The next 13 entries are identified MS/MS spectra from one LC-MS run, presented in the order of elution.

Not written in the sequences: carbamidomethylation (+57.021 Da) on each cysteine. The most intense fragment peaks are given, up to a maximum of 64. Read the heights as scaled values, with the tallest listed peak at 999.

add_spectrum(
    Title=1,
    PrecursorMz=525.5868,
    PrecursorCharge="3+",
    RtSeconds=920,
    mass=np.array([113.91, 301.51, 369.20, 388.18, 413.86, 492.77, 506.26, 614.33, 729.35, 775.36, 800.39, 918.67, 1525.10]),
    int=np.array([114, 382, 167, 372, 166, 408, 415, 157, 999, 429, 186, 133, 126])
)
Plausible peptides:
1. RLETNDAPGDHHGR - 90%
Fragment annotation: y3 (369.20), y7++ (388.18), y4 (506.26), b5 (614.33), b6 (729.35), y7 (775.36), b7 (800.39)

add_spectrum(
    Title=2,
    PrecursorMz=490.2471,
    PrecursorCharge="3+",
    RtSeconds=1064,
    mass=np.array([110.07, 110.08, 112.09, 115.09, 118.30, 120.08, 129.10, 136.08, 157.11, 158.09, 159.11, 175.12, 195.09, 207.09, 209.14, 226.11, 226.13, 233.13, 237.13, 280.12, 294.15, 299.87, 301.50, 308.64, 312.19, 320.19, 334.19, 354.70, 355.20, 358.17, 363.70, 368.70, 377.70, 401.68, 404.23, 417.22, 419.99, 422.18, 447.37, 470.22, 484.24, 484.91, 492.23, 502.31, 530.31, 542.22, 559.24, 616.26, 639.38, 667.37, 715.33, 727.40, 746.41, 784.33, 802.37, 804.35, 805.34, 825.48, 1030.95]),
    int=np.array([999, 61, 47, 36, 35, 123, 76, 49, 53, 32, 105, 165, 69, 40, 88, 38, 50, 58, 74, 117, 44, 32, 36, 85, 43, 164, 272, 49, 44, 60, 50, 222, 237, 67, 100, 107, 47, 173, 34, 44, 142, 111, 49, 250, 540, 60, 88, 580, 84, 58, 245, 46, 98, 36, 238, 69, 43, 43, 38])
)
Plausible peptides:
1. RPYLHSVGHCSR - 99%
Fragment annotation: H immonium (110.07), R-NH3 immonium (112.09), Y immonium (136.08), y1-H2O (157.11), y1-NH3 (158.09), y1 (175.12), int GH (195.09), b2-NH3 (237.13), y4++ (280.12), y5++ (308.64), b5++ (334.19), y6++ (358.17), b6-H2O++ (368.70), b6++ (377.70), y7++ (401.68), b3 (417.22), y3 (422.18), y8++ (470.22), p-H2O+++ (484.24), a4 (502.31), b4 (530.31), y4-NH3 (542.22), y4 (559.24), y5 (616.26), a5 (639.38), b5 (667.37), y6 (715.33), y7 (802.37)

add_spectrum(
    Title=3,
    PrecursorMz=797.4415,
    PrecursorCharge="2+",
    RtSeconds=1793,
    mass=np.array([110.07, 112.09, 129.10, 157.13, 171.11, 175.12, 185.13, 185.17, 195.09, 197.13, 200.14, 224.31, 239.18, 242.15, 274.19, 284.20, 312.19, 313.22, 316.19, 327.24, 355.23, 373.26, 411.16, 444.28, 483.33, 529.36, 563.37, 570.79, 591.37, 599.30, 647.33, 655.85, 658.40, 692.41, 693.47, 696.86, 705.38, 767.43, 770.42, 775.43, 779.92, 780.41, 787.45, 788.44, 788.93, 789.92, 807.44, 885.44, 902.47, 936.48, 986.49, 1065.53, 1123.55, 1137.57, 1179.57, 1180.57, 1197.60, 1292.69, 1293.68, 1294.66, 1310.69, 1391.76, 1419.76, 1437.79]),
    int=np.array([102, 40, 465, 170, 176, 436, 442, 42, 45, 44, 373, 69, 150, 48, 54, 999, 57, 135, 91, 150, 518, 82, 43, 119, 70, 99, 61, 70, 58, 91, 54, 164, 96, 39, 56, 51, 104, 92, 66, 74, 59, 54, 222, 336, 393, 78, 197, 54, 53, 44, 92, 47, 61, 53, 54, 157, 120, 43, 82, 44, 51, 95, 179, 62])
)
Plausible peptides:
1. ALVIGHTDEERVVR - 99%
Fragment annotation: H immonium (110.07), R-NH3 immonium (112.09), a2 (157.13), int IG (171.11), y1 (175.12), b2 (185.13), int GH (195.09), y2 (274.19), b3 (284.20), y3 (373.26), int GHTD (411.16), y4 (529.36), a6 (563.37), y9++ (570.79), b6 (591.37), y10++ (599.30), y11-NH3++ (647.33), y11++ (655.85), y5 (658.40), b7 (692.41), y12-NH3++ (696.86), y12++ (705.38), y6-NH3 (770.42), y6 (787.45), p-H2O++ (788.44), p-NH3++ (788.93), b8 (807.44), y7-NH3 (885.44), y7 (902.47), b9 (936.48), y8-NH3 (986.49), b10 (1065.53), y9-NH3 (1123.55), y10-NH3 (1180.57), y10 (1197.60), y11 (1310.69), a13 (1391.76), b13 (1419.76)

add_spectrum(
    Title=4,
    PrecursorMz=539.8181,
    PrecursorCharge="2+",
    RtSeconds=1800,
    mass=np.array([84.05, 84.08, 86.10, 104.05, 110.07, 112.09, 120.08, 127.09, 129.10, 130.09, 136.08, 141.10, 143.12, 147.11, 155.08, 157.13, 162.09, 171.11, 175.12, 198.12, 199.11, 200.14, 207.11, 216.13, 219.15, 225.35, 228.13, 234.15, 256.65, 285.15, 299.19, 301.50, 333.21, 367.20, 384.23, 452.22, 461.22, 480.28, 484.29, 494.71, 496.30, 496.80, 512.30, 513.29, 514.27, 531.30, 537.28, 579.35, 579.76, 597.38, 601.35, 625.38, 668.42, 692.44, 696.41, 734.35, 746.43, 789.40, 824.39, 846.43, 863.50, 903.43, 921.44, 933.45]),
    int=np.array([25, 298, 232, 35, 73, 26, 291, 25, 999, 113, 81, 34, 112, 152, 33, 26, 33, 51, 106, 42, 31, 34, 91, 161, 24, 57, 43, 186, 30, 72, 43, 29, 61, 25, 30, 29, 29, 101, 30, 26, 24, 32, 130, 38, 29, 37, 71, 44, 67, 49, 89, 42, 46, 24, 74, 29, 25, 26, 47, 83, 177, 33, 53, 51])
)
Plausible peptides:
1. SKGNLVFVSK - 99%
Fragment annotation: K-NH3 immonium (84.08), L/I immonium (86.10), F immonium (120.08), y1-H2O (129.10), y1-NH3 (130.09), y1 (147.11), b2-H2O (198.12), b2-NH3 (199.11), b2 (216.13), y2 (234.15), int GNL (285.15), y3 (333.21), int GNLV (384.23), y4 (480.28), y9++ (496.30), y5 (579.35), y6 (692.44), b7 (746.43), y8 (863.50)

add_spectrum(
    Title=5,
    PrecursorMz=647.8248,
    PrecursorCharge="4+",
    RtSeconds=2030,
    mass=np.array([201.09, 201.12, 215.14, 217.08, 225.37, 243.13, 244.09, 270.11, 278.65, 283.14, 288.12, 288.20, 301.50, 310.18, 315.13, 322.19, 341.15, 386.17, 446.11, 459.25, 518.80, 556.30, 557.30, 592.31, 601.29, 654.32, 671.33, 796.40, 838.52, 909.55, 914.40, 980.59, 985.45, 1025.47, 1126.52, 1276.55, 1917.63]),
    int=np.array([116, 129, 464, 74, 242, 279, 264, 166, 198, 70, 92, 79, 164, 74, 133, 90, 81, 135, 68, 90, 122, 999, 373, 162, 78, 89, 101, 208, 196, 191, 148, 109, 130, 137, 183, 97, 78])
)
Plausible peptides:
1. IEAESVKAVQEKYQANEDPHFR - 90%
Fragment annotation: int EA (201.09), a2 (215.14), int ES (217.08), b2 (243.13), int NE (244.09), int AES-H2O (270.11), y4++ (278.65), int AES (288.12), int ANE (315.13), y2 (322.19), y3 (459.25), y4 (556.30), y5 (671.33), y7 (914.40), y8 (985.45)

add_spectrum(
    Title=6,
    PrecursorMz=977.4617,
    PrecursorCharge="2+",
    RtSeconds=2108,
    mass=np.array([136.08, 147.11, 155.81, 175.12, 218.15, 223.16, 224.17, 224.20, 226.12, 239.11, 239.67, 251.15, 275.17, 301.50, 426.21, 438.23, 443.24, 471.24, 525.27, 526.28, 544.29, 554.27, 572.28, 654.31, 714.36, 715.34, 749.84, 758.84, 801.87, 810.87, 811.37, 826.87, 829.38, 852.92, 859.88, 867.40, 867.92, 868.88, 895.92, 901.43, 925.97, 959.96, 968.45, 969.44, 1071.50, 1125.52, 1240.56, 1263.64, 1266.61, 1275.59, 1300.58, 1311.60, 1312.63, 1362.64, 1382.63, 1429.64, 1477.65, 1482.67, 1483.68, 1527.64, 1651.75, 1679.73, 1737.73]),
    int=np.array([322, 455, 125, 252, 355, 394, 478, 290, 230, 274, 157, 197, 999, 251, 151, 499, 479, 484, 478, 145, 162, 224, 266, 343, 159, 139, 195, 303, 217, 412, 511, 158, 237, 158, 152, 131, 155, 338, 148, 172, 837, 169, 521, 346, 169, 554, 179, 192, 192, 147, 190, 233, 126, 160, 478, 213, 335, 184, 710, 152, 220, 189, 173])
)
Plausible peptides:
1. YGLHTAADRWEESYGAK - 99%
Fragment annotation: Y immonium (136.08), y1 (147.11), y2 (218.15), int LH-CO (223.16), int HT (239.11), int LH (251.15), y3 (275.17), y4 (438.23), a4 (443.24), b4 (471.24), y5 (525.27), a5 (544.29), b5-H2O (554.27), b5 (572.28), y6 (654.31), b7 (714.36), b12++ (715.34), b13-H2O++ (749.84), b13++ (758.84), y14-H2O++ (801.87), y14++ (810.87), b8-H2O (811.37), b8 (829.38), b15-H2O++ (859.88), y15++ (867.40), b15++ (868.88), y16++ (895.92), p-H2O++ (968.45), y8 (969.44), y9 (1125.52), y10 (1240.56), y11 (1311.60), y12 (1382.63), b12 (1429.64), y13 (1483.68), a14 (1651.75), b14 (1679.73)

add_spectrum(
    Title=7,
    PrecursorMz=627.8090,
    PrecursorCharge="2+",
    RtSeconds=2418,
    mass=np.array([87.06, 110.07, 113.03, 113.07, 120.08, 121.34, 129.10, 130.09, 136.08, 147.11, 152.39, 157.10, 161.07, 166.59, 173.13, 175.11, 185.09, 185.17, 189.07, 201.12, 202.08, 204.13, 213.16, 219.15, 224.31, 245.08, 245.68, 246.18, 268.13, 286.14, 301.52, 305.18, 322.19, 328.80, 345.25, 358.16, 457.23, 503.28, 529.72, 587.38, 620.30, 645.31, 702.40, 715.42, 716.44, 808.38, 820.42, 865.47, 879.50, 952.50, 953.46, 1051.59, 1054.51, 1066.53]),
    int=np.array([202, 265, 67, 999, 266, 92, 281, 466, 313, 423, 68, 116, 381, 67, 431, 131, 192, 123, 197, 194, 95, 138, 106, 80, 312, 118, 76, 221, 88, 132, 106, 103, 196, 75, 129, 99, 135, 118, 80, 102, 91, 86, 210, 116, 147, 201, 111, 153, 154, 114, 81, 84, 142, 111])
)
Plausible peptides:
1. GMNSYDELVVK - 99%
Fragment annotation: N immonium (87.06), y1-H2O (129.10), y1-NH3 (130.09), Y immonium (136.08), y1 (147.11), a2 (161.07), b2 (189.07), y2 (246.18), y3 (345.25), int DEL (358.16), int DELV (457.23), y5 (587.38), y6 (702.40), y7 (865.47), y8 (952.50), y9 (1066.53)

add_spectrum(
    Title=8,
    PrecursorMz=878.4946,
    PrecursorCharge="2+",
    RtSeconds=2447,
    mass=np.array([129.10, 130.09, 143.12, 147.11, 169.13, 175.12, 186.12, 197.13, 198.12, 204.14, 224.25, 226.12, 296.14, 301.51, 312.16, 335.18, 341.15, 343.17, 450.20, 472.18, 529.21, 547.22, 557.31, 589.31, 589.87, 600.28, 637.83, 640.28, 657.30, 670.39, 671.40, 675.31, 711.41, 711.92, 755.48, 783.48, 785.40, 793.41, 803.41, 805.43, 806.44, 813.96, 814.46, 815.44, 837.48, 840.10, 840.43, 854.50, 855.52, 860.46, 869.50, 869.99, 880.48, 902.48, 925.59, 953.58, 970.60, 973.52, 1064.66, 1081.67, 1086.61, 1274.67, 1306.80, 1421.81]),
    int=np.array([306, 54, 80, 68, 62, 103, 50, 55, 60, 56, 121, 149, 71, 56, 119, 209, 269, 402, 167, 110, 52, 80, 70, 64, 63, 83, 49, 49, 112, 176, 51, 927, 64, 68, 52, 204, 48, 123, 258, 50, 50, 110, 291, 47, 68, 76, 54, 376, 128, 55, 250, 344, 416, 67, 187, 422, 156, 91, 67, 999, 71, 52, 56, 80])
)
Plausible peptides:
1. RADTLILAVKPQDMGK - 99%
Fragment annotation: y1-H2O (129.10), y1-NH3 (130.09), y1 (147.11), y2-H2O (186.12), int PQ-CO (198.12), y2 (204.14), int PQ (226.12), y3 (335.18), int PQD (341.15), b3 (343.17), y4 (450.20), b5 (557.31), b11++ (589.87), y6-H2O (657.30), b6 (670.39), y6 (675.31), b13++ (711.41), b13++ isotope (711.92), a7 (755.48), b7 (783.48), y7-H2O (785.40), y7 (803.41), b15++ (805.43), b8-NH3 (837.48), b8 (854.50), p-H2O++ (869.50), p-NH3++ (869.99), y8 (902.48), a9 (925.59), b9 (953.58), y9 (973.52), b10-NH3 (1064.66), b10 (1081.67), y10 (1086.61), b12 (1306.80), b13 (1421.81)

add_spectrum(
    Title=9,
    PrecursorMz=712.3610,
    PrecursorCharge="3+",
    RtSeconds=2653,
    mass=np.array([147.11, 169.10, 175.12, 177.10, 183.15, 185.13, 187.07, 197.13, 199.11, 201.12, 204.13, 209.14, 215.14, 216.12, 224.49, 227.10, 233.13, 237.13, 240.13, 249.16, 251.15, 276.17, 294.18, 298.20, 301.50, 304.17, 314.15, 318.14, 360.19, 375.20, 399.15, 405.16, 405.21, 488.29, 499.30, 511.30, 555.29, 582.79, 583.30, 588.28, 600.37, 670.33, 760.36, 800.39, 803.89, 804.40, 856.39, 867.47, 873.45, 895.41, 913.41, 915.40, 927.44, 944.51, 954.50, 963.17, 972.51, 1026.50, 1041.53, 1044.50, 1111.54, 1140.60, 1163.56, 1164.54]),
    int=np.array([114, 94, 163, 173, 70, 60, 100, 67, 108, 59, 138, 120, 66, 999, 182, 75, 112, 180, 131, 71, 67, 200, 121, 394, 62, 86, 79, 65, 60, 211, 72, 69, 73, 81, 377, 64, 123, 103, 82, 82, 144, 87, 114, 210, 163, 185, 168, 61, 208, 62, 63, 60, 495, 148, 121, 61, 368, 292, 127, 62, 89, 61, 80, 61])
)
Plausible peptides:
1. GRTGTDATLVHVAGESGFGFR - 99%
Fragment annotation: y1 (175.12), b11++ (555.29), y5 (583.30), b6 (588.28), y6 (670.33), b8 (760.36), y8 (856.39), b9 (873.45), y9 (927.44), a10 (944.51), b10-H2O (954.50), b10 (972.51), y10 (1026.50), y11 (1163.56)

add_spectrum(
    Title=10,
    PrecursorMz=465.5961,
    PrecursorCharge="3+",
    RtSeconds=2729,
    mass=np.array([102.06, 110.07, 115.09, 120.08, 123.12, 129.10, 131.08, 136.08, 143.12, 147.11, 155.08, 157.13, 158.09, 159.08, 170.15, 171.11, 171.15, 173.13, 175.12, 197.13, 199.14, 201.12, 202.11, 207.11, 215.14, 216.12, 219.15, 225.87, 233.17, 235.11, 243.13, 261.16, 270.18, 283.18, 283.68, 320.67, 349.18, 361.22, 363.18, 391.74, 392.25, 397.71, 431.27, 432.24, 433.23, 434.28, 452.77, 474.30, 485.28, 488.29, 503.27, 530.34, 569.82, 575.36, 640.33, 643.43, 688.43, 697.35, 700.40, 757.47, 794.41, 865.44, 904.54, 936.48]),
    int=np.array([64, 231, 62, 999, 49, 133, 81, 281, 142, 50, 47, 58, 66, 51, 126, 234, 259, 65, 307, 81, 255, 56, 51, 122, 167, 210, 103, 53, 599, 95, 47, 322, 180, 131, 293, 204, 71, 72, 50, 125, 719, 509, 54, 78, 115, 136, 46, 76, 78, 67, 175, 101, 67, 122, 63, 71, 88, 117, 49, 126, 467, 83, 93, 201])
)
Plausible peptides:
1. LFVVAAPGHAWAR - 99%
Fragment annotation: H immonium (110.07), F immonium (120.08), int VA-CO (143.12), int PG (155.08), y1-NH3 (158.09), int VA (171.11), int VV-CO (171.15), y1 (175.12), int VV (199.14), a2 (233.17), b2 (261.16), int VVA (270.18), y5++ (320.67), y6++ (349.18), int APGH (363.18), y7++ (397.71), y3 (432.24), y8++ (433.23), y4 (503.27), y5 (640.33), y6 (697.35), y7 (794.41), y8 (865.44), y9 (936.48)
Probable co-eluting peptide: SGIYAFNLVQKR (3+), giving y3 (431.27), y4 (530.34), y5 (643.43), y6 (757.47), y7 (904.54)

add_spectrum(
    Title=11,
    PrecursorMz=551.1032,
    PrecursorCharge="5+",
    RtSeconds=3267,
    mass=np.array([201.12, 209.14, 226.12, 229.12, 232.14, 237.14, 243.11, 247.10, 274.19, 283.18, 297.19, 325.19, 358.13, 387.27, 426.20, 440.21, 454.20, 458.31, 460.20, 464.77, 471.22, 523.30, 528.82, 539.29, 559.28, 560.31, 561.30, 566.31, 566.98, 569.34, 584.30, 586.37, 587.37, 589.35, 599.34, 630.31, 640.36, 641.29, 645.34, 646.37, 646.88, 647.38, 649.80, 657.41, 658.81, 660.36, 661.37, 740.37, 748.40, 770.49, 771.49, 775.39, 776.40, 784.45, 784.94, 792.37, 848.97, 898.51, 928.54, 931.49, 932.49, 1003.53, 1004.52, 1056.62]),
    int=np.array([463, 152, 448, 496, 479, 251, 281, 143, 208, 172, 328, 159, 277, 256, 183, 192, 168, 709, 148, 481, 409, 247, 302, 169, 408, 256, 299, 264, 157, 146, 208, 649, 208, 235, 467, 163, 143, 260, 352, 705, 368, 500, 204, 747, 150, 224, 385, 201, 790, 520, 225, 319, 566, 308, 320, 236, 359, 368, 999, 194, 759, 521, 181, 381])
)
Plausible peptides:
1. LDGGQLWSVVEFQHVKPGKGPAFVR - 99%
Fragment annotation: a2 (201.12), int GPA (226.12), b2 (229.12), int GGQ (243.11), y2 (274.19), int KPG (283.18), int DGGQ (358.13), b5-NH3 (454.20), y9++ (464.77), b5 (471.22), y14+++ (523.30), y10++ (528.82), y15+++ (566.31), b6 (584.30), y5 (589.35), y16+++ (599.34), y6 (646.37), y12++ (646.88), y12++ isotope (647.38), y18+++ (661.37), y14++ (784.45), y15++ (848.97), y16++ (898.51), y9 (928.54), y10 (1056.62)
Probable co-eluting peptide: KTDDVAGDGTTTATVLAQALVR (4+), giving y3 (387.27), y4 (458.31), y5 (586.37), b6 (630.31), y6 (657.41)

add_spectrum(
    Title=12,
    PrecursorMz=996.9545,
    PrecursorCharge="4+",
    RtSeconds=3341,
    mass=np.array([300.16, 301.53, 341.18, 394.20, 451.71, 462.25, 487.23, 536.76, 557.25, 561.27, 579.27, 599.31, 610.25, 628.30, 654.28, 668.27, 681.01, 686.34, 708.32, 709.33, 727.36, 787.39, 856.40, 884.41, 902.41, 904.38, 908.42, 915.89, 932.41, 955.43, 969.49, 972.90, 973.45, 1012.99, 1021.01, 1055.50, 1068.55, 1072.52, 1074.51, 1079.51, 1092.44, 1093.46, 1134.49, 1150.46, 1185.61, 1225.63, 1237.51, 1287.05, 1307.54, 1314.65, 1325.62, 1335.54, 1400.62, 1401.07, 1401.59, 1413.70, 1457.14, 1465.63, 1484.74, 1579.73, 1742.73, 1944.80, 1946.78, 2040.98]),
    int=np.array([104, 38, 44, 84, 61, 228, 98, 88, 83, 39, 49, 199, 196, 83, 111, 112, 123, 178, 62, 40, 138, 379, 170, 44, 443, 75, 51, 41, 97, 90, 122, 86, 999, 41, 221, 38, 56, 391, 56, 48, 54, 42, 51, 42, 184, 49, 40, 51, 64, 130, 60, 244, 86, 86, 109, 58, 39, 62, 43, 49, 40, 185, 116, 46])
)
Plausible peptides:
1. SDTKFESHCGWPSFYDPKDTDAVELVADTSHGMVR - 99%
Fragment annotation: y5++ (300.16), int DPK (341.18), y7++ (394.20), y8++ (451.71), y4 (462.25), y9++ (487.23), y10++ (536.76), int PKDTD (557.25), b5-H2O (561.27), b5 (579.27), y5 (599.31), int PSFYD (610.25), b11++ (668.27), y19+++ (681.01), y6 (686.34), b6 (708.32), y7 (787.39), y8-H2O (884.41), y8 (902.41), b8 (932.41), y9-H2O (955.43), b16++ (972.90), y9 (973.45), y19++ (1021.01), y10-NH3 (1055.50), y10 (1072.52), b9 (1092.44), y11 (1185.61), a11 (1307.54), y12 (1314.65), y24++ (1325.62), b11 (1335.54), y13 (1413.70), b25++ (1457.14), y14 (1484.74), b16 (1944.80), y19 (2040.98)

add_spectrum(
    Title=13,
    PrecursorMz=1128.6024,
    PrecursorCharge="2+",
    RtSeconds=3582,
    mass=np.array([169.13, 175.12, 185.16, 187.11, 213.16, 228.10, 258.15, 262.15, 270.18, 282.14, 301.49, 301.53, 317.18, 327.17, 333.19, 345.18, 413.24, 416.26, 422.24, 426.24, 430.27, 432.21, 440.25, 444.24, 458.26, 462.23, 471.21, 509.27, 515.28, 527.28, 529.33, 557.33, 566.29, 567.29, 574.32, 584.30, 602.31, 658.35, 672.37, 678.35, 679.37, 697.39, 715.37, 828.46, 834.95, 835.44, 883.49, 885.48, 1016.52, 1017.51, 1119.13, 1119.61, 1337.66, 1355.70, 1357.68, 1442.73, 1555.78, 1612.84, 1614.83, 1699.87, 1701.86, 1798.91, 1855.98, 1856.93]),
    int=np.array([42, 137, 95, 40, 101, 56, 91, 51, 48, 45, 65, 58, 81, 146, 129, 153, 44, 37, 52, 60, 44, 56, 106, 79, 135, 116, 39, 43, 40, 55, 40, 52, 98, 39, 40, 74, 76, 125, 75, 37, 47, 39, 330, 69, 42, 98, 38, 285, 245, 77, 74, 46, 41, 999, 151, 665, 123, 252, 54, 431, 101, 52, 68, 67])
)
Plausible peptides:
1. IVSTGVSGLSPEIMGLGPVEASR - 99%
Fragment annotation: y1 (175.12), a2 (185.16), int VS (187.11), b2 (213.16), int TGV (258.15), y2 (262.15), y3 (333.19), int VSTG (345.18), a5 (430.27), b5-H2O (440.25), b5 (458.26), y4 (462.23), a6 (529.33), b6 (557.33), y6 (658.35), y13++ (678.35), y7 (715.37), y8 (828.46), b10-H2O (883.49), y9 (885.48), y10 (1016.52), p-H2O++ (1119.61), y13 (1355.70), y14 (1442.73), y16 (1612.84), y17 (1699.87), y19 (1855.98)

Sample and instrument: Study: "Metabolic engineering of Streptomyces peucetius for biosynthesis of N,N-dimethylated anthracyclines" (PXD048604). The sample is from Streptomyces peucetius subsp. caesius. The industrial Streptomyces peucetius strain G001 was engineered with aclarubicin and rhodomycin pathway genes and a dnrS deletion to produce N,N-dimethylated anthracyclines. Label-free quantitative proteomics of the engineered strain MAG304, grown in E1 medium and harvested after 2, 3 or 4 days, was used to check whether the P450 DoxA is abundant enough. Peptides were produced with trypsin as the protease. Mass spectrometer: Q Exactive HF. Fragmentation method: HCD.